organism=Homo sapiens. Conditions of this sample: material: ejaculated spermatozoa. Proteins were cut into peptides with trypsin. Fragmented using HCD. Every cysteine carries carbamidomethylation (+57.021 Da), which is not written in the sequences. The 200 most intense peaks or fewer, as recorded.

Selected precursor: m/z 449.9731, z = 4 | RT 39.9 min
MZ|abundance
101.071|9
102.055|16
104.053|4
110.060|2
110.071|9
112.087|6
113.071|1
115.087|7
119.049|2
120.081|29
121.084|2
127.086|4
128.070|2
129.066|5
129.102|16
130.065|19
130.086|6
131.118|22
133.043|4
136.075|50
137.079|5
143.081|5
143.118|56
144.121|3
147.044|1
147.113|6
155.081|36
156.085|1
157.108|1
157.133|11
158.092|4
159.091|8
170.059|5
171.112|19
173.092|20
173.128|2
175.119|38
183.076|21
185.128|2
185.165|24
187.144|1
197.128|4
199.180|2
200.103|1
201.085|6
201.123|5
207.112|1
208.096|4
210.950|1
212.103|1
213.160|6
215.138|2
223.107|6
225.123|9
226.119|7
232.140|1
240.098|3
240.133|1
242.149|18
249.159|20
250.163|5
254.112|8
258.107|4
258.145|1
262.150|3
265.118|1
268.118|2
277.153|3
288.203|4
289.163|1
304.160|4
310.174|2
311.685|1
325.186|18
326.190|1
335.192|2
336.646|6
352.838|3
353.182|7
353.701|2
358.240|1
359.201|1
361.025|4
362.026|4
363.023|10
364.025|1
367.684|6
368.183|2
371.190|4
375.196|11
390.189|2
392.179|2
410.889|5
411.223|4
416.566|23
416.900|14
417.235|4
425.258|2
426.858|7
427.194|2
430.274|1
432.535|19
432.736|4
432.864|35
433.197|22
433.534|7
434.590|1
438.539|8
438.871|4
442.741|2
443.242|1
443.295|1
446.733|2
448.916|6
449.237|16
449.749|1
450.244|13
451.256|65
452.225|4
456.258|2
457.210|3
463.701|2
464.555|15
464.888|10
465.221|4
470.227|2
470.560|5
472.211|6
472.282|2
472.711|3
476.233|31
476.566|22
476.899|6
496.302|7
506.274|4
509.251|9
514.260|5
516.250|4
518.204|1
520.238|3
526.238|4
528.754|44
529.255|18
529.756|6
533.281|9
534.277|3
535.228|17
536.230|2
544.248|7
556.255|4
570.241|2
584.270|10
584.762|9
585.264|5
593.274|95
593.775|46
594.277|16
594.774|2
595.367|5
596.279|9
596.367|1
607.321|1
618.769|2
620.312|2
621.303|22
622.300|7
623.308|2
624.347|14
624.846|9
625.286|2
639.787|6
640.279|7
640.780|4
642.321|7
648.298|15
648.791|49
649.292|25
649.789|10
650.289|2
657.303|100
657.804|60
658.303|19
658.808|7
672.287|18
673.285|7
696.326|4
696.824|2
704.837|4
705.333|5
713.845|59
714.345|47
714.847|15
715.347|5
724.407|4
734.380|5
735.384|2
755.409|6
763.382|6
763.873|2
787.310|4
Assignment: EAAVLQEIRDHCAER
Confidence in the match: 0.99
Modified residues: only the fixed ones
Elemental formula: C73H121N25O26S
Monoisotopic mass: 1795.8635 Da
Mass error: -0.1 ppm
Cleavages seen: 13 of 14
Stretches of unproven order: E1-A2
Fragment matches: 101.071 -> imm(Q); 102.055 -> a1; 110.071 -> imm(H); 112.087 -> imm(R-NH3); 115.087 -> int AA-CO; 133.043 -> imm(C(cam)); 143.081 -> int AA; 143.118 -> int AV-CO; 144.121 -> int AV-CO isotope; 157.108 -> y1-H2O; 158.092 -> y1-NH3; 171.112 -> int AV; 173.092 -> a2; 175.119 -> y1; 183.076 -> b2-H2O; 185.165 -> int VL-CO; 201.085 -> b2; 213.160 -> int VL; 240.098 -> int QE-H2O; 242.149 -> int LQ; 254.112 -> b3-H2O; 258.107 -> int QE; 268.118 -> y4++; 304.160 -> y2; 336.646 -> y5++; 352.838 -> y8+++; 353.182 -> b4-H2O; 371.190 -> b4; 375.196 -> y3; 438.539 -> y10+++; 438.871 -> y10+++ isotope; 463.701 -> y7-NH3++; 472.211 -> y7++; 472.711 -> y7++ isotope; 476.233 -> y11+++; 476.566 -> y11+++ isotope; 476.899 -> y11+++ 2nd isotope; 509.251 -> y12+++; 514.260 -> int EIRD; 518.204 -> y4-NH3; 520.238 -> y8-NH3++; 528.754 -> y8++; 529.255 -> y8++ isotope; 529.756 -> y8++ 2nd isotope; 535.228 -> y4; 536.230 -> y4 isotope; 584.270 -> y9-H2O++; 584.762 -> y9-NH3++; 585.264 -> y9-NH3++ isotope; 593.274 -> y9++; 593.775 -> y9++ isotope; 594.277 -> y9++ 2nd isotope; 594.774 -> y9++ 3rd isotope; 648.298 -> y10-H2O++; 648.791 -> y10-NH3++; 649.292 -> y10-NH3++ isotope; 649.789 -> y10-NH3++ 2nd isotope; 650.289 -> y10-NH3++ 3rd isotope; 657.303 -> y10++; 657.804 -> y10++ isotope; 658.303 -> y10++ 2nd isotope; 658.808 -> y10++ 3rd isotope; 672.287 -> y5; 673.285 -> y5 isotope; 704.837 -> y11-H2O++; 705.333 -> y11-NH3++; 713.845 -> y11++; 714.345 -> y11++ isotope; 714.847 -> y11++ 2nd isotope; 715.347 -> y11++ 3rd isotope; 763.382 -> y12++; 787.310 -> y6